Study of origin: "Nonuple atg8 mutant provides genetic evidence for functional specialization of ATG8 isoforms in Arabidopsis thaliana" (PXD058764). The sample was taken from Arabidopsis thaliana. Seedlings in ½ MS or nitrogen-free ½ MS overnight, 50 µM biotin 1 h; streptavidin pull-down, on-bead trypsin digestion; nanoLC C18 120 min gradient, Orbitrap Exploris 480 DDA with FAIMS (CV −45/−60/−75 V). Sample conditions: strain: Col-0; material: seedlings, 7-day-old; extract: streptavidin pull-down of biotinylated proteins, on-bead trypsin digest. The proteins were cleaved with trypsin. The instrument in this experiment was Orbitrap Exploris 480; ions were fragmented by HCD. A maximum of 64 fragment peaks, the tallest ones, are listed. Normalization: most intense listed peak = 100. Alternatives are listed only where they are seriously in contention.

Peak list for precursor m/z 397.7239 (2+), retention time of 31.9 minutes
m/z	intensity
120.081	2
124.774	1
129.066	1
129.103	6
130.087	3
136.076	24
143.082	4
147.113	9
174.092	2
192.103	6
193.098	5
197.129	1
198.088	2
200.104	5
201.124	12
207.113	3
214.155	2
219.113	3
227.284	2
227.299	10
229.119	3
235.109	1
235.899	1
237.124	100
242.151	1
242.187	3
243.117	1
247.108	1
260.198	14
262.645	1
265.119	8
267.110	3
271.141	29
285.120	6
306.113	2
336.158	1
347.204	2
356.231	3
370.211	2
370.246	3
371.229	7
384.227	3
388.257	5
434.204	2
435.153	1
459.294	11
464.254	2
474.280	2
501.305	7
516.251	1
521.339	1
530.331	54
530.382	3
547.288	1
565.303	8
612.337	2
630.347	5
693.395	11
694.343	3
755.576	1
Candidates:
#1 TYAAQIK: 0.99
Modified residues: none
Explained intensity: 74%
Precursor neutral mass: 793.433 Da
Explained peaks:
129.103  y(1)-H2O
130.087  y(1)-NH3
136.076  imm Y
143.082  internal AA
147.113  y(1)
200.104  internal AQ
207.113  internal YA-CO
214.155  internal QI-CO
235.109  internal YA
237.124  a(2)
242.151  internal QI
242.187  y(2)-H2O
247.108  b(2)-H2O
260.198  y(2)
265.119  b(2)
271.141  internal AAQ
336.158  b(3)
347.204  y(6)^2
370.246  y(3)-H2O
371.229  y(3)-NH3
384.227  internal AAQI
388.257  y(3)
434.204  internal YAAQ
459.294  y(4)
530.331  y(5)
693.395  y(6)